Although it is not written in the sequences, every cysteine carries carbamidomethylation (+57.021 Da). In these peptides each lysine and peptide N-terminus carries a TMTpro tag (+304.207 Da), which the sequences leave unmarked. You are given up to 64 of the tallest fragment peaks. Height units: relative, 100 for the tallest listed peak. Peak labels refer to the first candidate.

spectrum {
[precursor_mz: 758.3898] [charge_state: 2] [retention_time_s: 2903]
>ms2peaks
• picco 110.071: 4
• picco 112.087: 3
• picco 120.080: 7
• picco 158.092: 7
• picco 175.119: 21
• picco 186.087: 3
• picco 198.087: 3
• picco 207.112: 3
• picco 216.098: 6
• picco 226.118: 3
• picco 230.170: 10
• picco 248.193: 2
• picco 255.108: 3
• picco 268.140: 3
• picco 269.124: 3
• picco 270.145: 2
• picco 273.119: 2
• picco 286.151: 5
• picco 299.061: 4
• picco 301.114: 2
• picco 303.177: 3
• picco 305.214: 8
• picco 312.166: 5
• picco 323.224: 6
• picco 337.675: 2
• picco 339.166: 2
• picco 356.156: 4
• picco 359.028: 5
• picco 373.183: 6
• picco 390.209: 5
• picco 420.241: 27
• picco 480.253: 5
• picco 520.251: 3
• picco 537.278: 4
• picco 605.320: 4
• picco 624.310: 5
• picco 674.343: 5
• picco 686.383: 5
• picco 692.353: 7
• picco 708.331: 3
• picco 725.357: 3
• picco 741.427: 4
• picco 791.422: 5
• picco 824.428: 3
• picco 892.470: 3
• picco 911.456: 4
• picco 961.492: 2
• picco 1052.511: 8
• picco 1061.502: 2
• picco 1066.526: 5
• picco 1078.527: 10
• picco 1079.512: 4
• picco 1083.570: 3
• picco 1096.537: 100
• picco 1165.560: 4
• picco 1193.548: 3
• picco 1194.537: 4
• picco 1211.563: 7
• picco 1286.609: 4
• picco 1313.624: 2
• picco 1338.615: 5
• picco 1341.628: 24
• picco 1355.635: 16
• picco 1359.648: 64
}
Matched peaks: {"175.119": "y1 +R", "303.177": "y2 +Q", "390.209": "y3 +S", "537.278": "y4 +F", "624.310": "y5 +S", "725.357": "y6 +T", "824.428": "y7 +V", "911.456": "y8 +S", "1096.537": "y10 +GQ", "420.241": "b1 +D", "605.320": "b3 +GQ", "692.353": "b4 +S", "791.422": "b5 +V", "892.470": "b6 +T", "158.092": "y1-NH3", "286.151": "y2-NH3", "373.183": "y3-NH3", "520.251": "y4-NH3", "708.331": "y6-NH3", "1078.527": "y10-H2O", "1079.512": "y10-NH3", "674.343": "b4-H2O", "961.492": "b7-H2O", "186.087": "internal-GQ", "198.087": "internal-QS-H2O", "216.098": "internal-QS", "255.108": "internal-GQS-H2O", "273.119": "internal-GQS", "112.087": "imm R-NH3", "120.080": "imm F", "305.214": "cleaved tag"}
Leading candidate: DGQSVTSFSQR
Estimated confidence: confident
Not ruled out: nothing close
Formula: C57[13C]7H103N17[15N]2O23 | Error: +0.0 ppm | Backbone bonds with an ion: 9 of 10 | From protein: Chondroitin sulfate proteoglycan 4 (Cspg4, Q8VHY0) | Order taken from the database: G2-Q3

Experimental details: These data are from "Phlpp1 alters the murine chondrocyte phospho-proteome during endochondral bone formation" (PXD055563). The specimen is from Mus musculus. Conditions of this sample: material: chondrocytes; extract: total protein (unenriched); fraction: 07. Digestion enzyme: trypsin. Tandem mass spectra were obtained on Orbitrap Fusion Lumos.